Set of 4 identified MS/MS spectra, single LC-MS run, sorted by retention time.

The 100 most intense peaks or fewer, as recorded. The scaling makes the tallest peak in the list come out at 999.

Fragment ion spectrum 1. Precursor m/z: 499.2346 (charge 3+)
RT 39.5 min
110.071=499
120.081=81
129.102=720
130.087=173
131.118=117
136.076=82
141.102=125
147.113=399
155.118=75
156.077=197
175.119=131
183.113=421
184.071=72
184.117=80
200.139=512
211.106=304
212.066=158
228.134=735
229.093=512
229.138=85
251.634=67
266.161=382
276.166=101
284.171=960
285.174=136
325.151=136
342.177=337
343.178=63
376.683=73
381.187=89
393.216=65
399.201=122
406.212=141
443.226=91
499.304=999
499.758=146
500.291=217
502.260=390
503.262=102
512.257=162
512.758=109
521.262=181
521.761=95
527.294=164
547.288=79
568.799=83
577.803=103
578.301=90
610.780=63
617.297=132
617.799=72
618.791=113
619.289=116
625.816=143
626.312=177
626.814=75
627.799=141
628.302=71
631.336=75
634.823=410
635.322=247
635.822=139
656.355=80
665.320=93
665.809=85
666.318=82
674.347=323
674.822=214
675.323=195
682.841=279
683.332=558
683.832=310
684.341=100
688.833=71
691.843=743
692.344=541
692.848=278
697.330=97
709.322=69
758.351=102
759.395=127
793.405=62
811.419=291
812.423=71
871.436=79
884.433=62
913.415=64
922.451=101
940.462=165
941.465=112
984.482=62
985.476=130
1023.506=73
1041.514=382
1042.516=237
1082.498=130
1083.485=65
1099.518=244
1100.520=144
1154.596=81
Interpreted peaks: 175.119 y(1) +R, 276.166 y(2) +T, 502.260 y(4) +PE, 251.634 y(4)++, 617.297 y(5) +D, 200.139 b(2) +AK, 547.288 b(5) +FEA, 183.113 b(2)-NH3, 120.081 immonium F, 184.117 b(2)-NH3 13C, 503.262 y(4) 13C
Peptide candidates:
#1 AKFEAM[+15.9949]ANDPETR	90%
Molecular formula: C62H98N18O23S
Precursor mass error: +3.1 ppm
Share of listed intensity explained: 10%
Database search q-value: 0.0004
Probably mixed in: INNLTEHFKDHK [z=3] - 147.113 y(1), 228.134 b(2), 284.171 y(2), 342.177 b(3), 399.201 y(3), 527.294 y(4), 811.419 y(6), 940.462 y(7), 1041.514 y(8), 1154.596 y(9)

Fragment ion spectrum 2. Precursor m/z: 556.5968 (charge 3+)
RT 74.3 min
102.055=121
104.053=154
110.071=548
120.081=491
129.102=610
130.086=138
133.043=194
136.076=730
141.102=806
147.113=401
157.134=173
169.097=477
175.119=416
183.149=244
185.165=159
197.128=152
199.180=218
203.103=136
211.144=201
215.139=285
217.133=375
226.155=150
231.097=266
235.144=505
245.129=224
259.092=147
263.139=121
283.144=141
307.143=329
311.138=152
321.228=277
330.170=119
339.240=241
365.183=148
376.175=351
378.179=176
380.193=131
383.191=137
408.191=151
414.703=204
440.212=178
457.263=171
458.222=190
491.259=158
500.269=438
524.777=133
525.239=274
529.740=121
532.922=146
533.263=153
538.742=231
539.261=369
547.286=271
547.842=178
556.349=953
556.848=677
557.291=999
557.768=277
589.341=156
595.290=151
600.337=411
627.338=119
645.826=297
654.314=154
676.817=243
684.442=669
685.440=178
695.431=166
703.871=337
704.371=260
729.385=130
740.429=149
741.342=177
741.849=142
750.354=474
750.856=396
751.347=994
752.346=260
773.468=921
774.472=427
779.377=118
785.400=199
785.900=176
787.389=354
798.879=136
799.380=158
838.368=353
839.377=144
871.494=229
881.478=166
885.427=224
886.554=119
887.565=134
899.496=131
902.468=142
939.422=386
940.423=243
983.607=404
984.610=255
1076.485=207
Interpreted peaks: 147.113 y(1) +K, 307.143 y(2) +C[+57.0215], 378.179 y(3) +A, 751.347 y(6) +PEF, 376.175 y(6)++, 838.368 y(7) +S, 939.422 y(8) +T, 1076.485 y(9) +H, 538.742 y(9)++, 595.290 y(10)++ +L, 676.817 y(11)++ +Y, 750.354 y(12)++ +F, 798.879 y(13)++ +P, 532.922 y(13)+++, 169.097 b(2) +AP, 365.183 b(6)++, 129.102 y(1)-H2O, 130.086 y(1)-NH3, 529.740 y(9)-H2O++, 741.342 y(12)-H2O++, 141.102 a(2), 408.191 internal PFY, 102.055 immonium E, 110.071 immonium H, 120.081 immonium F, 133.043 immonium C(cam), 136.076 immonium Y, 741.849 y(12)-H2O++ 13C, 750.856 y(12)++ 13C, 752.346 y(6) 13C, 799.380 y(13)++ 13C, 839.377 y(7) 13C, 940.423 y(8) 13C
Peptide candidates:
#1 APFYLHTSPEFAC[+57.0215]K	90%
Molecular formula: C78H110N18O21S
Precursor mass error: -7.7 ppm
Share of listed intensity explained: 37%
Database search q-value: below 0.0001

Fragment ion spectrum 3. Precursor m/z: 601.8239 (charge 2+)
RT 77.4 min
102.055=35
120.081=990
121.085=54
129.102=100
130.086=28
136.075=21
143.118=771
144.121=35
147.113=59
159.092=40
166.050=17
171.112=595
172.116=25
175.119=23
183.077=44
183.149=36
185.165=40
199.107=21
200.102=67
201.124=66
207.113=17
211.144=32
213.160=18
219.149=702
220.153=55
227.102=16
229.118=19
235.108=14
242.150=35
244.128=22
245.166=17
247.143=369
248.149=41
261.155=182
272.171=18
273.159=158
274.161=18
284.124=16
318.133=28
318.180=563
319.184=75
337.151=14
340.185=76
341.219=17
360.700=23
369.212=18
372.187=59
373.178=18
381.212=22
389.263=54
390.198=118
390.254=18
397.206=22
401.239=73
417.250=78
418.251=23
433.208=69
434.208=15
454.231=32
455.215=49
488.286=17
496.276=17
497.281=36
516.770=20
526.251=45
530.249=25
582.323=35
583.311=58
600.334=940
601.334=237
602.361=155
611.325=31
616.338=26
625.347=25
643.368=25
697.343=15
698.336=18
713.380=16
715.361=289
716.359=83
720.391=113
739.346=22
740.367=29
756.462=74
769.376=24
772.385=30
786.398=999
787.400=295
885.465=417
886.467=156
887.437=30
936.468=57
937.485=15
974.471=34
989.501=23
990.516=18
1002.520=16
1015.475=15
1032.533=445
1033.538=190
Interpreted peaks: 147.113 y(1) +K, 261.155 y(2) +N, 390.198 y(3) +E, 715.361 y(6) +DPI, 786.398 y(7) +A, 885.465 y(8) +V, 1032.533 y(9) +F, 516.770 y(9)++, 171.112 b(2) +AV, 318.180 b(3) +F, 417.250 b(4) +V, 488.286 b(5) +A, 129.102 y(1)-H2O, 130.086 y(1)-NH3, 244.128 y(2)-NH3, 372.187 y(3)-H2O, 582.323 y(5)-H2O, 583.311 y(5)-NH3, 697.343 y(6)-H2O, 698.336 y(6)-NH3, 769.376 y(7)-NH3, 143.118 a(2), 183.149 internal PI-CO, 211.144 internal PI, 219.149 internal VF-CO, 247.143 internal VF, 284.124 internal ADP, 340.185 internal PIE, 397.206 internal ADPI, 433.208 internal FVAD, 454.231 internal PIEN, 455.215 internal DPIE, 102.055 immonium E, 120.081 immonium F, 121.085 immonium F 13C, 144.121 a(2) 13C, 172.116 b(2) 13C, 220.153 internal VF-CO 13C, 248.149 internal VF 13C, 319.184 b(3) 13C, 418.251 b(4) 13C, 434.208 internal FVAD 13C, 716.359 y(6) 13C, 787.400 y(7) 13C, 886.467 y(8) 13C, 1033.538 y(9) 13C
Peptide candidates:
#1 AVFVADPIENK	99%
Molecular formula: C55H87N13O17
Precursor mass error: -0.9 ppm
Share of listed intensity explained: 74%
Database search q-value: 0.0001
Probably mixed in: KVVQSTLLSEPELYAK [z=3] - 381.212 y(3), 720.391 y(6), 756.462 b(7), 936.468 y(8)

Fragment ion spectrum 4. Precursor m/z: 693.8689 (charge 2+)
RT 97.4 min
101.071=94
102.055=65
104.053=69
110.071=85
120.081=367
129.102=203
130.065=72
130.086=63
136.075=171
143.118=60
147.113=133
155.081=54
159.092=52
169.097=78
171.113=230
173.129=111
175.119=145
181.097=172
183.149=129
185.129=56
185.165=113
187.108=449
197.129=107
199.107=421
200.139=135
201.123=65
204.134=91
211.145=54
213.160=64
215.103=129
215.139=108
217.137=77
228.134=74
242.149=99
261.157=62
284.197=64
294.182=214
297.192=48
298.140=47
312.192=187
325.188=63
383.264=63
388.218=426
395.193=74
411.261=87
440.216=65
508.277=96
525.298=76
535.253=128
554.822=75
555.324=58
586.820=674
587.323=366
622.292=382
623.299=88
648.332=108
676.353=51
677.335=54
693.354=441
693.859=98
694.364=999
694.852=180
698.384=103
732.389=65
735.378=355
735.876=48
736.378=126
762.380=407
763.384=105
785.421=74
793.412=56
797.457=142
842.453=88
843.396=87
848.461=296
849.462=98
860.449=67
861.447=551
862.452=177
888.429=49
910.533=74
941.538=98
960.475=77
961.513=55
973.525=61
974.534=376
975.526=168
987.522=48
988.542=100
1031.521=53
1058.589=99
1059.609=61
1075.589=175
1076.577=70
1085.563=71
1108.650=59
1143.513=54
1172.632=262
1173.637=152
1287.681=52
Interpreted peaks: 147.113 y(1) +K, 204.134 y(2) +G, 388.218 y(4) +PS, 535.253 y(5) +M[+15.9949], 648.332 y(6) +L, 762.380 y(7) +N, 861.447 y(8) +V, 974.534 y(9) +I, 1075.589 y(10) +T, 1172.632 y(11) +P, 586.820 y(11)++, 215.103 b(2) +DV, 129.102 y(1)-H2O, 130.086 y(1)-NH3, 698.384 y(7)-CH4SO, 910.533 y(9)-CH4SO, 554.822 y(11)-CH4SO++, 395.193 b(4)-H2O, 508.277 b(5)-H2O, 187.108 a(2), 294.182 internal PTI-H2O, 312.192 internal PTI, 411.261 internal VPTI, 104.053 immonium M, 555.324 y(11)-CH4SO++ 13C, 587.323 y(11)++ 13C, 763.384 y(7) 13C, 862.452 y(8) 13C, 1173.637 y(11) 13C
Peptide candidates:
#1 DVPTIVNLM[+15.9949]PSGK	99%
Molecular formula: C60H103N15O20S
Precursor mass error: +0.6 ppm
Share of listed intensity explained: 41%
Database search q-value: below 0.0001

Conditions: The protease used was trypsin. Fragmentation: HCD; instrument: Orbitrap Exploris 480.